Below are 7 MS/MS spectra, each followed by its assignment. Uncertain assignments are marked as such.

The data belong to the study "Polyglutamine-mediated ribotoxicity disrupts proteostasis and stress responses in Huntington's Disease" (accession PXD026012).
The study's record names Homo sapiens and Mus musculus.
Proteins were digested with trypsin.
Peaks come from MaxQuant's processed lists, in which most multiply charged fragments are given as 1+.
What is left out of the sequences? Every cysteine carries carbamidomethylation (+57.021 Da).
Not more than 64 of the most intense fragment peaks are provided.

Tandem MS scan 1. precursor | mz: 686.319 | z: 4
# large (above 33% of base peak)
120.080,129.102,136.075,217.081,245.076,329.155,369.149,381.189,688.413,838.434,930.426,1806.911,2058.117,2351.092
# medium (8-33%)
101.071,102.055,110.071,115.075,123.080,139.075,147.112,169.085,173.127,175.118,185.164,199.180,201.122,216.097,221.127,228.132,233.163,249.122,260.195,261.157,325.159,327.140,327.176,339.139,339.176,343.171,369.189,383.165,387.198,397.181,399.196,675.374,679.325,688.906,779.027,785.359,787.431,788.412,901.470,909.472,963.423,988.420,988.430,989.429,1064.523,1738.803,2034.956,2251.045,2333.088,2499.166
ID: DEFTNTCPSDK[Crotonyl]EVEIAYSDVAKR
P(correct): 35%
Other contenders: none found
Fragment assignments: y1+ at 175.118 | y6+ at 675.374 | y7+ at 838.434 | y8+ at 909.472 | y13++ at 788.412 | y17+ at 2034.956 | y20+ at 2351.092 | b2+ at 245.076 | y20-H2O+ at 2333.088 | a2+ at 217.081 | immonium E at 102.055 | immonium F at 120.080 | immonium Y at 136.075

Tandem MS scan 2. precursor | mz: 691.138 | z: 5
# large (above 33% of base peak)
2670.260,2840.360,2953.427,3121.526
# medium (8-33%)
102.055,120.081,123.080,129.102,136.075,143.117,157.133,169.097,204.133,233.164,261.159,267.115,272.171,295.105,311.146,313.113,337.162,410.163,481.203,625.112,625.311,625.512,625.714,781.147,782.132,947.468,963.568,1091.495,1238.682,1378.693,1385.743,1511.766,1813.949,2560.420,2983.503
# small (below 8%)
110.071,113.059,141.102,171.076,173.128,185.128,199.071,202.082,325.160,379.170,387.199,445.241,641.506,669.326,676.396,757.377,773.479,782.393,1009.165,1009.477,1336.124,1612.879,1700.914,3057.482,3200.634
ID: ESNPALGIDCLHK[Crotonyl]GSNDM[Oxidation]QYQHVIETLIGK
P(correct): 25%
Other contenders: none found
Fragment assignments: y2+ at 204.133 | y7+ at 773.479 | y22+ at 2670.260 | y24+ at 2840.360 | y24+++ at 947.468 | y25+ at 2953.427 | y27+ at 3121.526 | y27^5 at 625.112 | b7+ at 669.326 | b8+ at 782.393 | y1-H2O+ at 129.102 | b2-H2O+ at 199.071 | b3-H2O+ at 313.113 | b4-H2O+ at 410.163 | b5-H2O+ at 481.203 | a1+ at 102.055 | internal-PA-CO at 141.102 | internal-AL-CO at 157.133 | internal-PA at 169.097 | internal-AL at 185.128 | internal-SN at 202.082 | immonium H at 110.071 | immonium Y at 136.075 | y27^5 iso1 at 625.311 | y27^5 iso2 at 625.512 | y27^5 iso3 at 625.714

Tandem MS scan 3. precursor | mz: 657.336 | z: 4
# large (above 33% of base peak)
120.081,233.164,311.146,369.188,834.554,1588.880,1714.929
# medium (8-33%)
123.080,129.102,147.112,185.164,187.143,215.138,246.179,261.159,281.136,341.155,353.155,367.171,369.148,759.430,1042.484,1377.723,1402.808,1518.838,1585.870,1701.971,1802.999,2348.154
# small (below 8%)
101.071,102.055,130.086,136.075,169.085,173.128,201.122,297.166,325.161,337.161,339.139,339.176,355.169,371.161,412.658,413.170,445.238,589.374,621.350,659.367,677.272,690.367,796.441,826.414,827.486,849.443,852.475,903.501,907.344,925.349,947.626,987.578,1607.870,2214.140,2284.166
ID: no reliable match

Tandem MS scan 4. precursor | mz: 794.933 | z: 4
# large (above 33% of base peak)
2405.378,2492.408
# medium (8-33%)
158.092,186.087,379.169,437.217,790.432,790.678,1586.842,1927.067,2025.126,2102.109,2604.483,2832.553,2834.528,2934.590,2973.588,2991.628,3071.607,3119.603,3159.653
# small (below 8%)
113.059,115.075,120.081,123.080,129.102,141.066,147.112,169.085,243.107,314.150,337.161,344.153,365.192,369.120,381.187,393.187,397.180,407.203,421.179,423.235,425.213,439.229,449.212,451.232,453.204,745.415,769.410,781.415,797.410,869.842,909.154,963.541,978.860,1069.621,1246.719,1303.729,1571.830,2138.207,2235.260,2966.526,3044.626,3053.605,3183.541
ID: no reliable match

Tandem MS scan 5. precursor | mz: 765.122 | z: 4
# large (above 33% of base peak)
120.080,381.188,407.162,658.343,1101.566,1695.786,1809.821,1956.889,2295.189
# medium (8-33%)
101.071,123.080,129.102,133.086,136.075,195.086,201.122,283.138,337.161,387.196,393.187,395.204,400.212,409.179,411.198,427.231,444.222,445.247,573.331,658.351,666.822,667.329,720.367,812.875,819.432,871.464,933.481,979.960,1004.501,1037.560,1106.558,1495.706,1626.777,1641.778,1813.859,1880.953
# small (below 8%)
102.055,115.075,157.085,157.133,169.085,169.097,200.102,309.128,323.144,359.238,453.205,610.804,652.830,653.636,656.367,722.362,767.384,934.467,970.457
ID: GHNCPK[Crotonyl]PVLNFYEANFPANVM[Oxidation]DVIAR
P(correct): 45%
Other contenders: none found
Fragment assignments: y3+ at 359.238 | y5+ at 573.331 | y6+ at 720.367 | y7+ at 819.432 | y8+ at 933.481 | y9+ at 1004.501 | y10+ at 1101.566 | b2+ at 195.086 | b3+ at 309.128 | b11++ at 666.822 | b12+ at 1495.706 | b13++ at 812.875 | b14+ at 1695.786 | b15+ at 1809.821 | b16+ at 1956.889 | y6-CH4SO+ at 656.367 | y10-CH4SO+ at 1037.560 | internal-PA at 169.097 | internal-PAN at 283.138 | immonium E at 102.055 | immonium F at 120.080 | immonium Y at 136.075 | b11++ iso1 at 667.329

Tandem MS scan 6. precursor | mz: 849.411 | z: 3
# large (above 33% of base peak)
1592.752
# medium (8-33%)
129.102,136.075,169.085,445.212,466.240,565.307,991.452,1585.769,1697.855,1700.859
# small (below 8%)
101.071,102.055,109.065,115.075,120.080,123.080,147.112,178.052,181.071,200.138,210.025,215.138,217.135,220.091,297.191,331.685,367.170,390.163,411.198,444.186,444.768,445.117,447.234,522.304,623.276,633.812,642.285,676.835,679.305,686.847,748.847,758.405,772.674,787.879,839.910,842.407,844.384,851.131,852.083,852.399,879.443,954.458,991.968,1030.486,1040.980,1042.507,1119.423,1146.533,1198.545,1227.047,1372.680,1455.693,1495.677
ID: [Carbamyl]-HSVVVPYEPPEAGSEYTTIHYK
P(correct): 35%
Other contenders: none found
Fragment assignments: y1+ at 147.112 | y3+ at 447.234 | y10+ at 1198.545 | y13+ at 1495.677 | y14+ at 1592.752 | y17++ at 991.452 | y18++ at 1040.980 | b1+ at 181.071 | b3+ at 367.170 | b4+ at 466.240 | b5+ at 565.307 | b6++ at 331.685 | b8+ at 954.458 | y1-H2O+ at 129.102 | y14-H2O++ at 787.879 | y15-H2O++ at 852.399 | internal-TI at 215.138 | internal-PYE at 390.163 | immonium E at 102.055 | immonium Y at 136.075

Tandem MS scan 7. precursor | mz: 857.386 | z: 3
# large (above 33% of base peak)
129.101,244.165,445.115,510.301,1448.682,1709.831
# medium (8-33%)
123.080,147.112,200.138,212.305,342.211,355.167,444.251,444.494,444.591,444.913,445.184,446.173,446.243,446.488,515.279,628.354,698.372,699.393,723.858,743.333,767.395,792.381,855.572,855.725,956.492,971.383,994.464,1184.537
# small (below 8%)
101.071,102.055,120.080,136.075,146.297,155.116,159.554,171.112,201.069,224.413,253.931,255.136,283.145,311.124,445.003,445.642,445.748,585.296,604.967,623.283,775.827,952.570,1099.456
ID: K[Crotonyl]AAAPAPEEEM[Oxidation]DECEQALAAEPK picked at isotope +1
P(correct): 40%
Other contenders: none found
Fragment assignments: y1+ at 147.112 | y2+ at 244.165 | y4+ at 444.251 | y5+ at 515.279 | y6+ at 628.354 | y7+ at 699.393 | y9+ at 956.492 | y11++ at 623.283 | b17++ at 971.383 | y1-H2O+ at 129.101 | immonium Q at 101.071 | immonium E at 102.055